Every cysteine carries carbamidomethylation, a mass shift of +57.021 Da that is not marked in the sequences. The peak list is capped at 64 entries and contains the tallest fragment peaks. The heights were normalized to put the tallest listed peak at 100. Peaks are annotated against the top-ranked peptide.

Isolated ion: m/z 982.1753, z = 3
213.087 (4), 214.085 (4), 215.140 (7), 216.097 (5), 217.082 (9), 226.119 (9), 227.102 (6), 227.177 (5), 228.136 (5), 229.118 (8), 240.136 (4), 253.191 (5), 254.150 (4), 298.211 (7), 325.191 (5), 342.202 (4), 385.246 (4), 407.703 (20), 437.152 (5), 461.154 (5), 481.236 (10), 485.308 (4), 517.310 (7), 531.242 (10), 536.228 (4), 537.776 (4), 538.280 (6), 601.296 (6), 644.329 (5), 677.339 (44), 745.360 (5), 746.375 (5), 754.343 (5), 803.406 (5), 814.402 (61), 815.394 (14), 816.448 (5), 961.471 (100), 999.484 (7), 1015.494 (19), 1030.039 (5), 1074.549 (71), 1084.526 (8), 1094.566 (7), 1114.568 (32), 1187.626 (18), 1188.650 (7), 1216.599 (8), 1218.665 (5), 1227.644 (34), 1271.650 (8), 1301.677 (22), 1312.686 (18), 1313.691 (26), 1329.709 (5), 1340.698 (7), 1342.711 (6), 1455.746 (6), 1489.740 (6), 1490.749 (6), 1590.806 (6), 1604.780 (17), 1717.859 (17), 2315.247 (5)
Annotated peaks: 517.310 [y5], 677.339 [y6 +C], 814.402 [y7 +H], 407.703 [y7^2+], 961.471 [y8 +F], 481.236 [y8^2+], 1074.549 [y9 +I], 537.776 [y9^2+], 1187.626 [y10 +I], 1301.677 [y11 +N], 1489.740 [y13 +ST], 1604.780 [y14 +D], 1717.859 [y15 +I], 1030.039 [y18^2+ +EVI], 298.211 [b3 +LAL], 385.246 [b4 +S], 1015.494 [b9], 1114.568 [b10 +V], 1227.644 [b11 +I], 1455.746 [b13 +ID], 1271.650 [y22-18^2+], 216.097 [internal TN], 217.082 [internal SE], 227.177 [internal II], 228.136 [internal NI], 229.118 [internal EV], 342.202 [internal EVI], 461.154 [internal SEED], 1490.749 [y13 isotope]
What it could be:
* LALSEEDKEVIIDSTNIIFHCAATVR, 99%
Precursor mass error: +1.0 ppm | Cleavages seen: 15 of 25 | Measured neutral mass: 2943.504 Da | Order not shown by the fragments: L1-L3, E5-K8, S14-T15, A22-R26

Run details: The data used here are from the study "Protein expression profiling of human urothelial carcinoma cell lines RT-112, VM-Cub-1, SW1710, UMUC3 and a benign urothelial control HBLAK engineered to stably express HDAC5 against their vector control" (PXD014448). Taxon: Homo sapiens. Sample details: strain: RT-112; material: cultured cells; genotype: empty vector control; health: urothelial carcinoma; medium: DMEM GlutaMAX with 10% fetal calf serum. Digestion: trypsin. Acquisition: HCD on Q Exactive.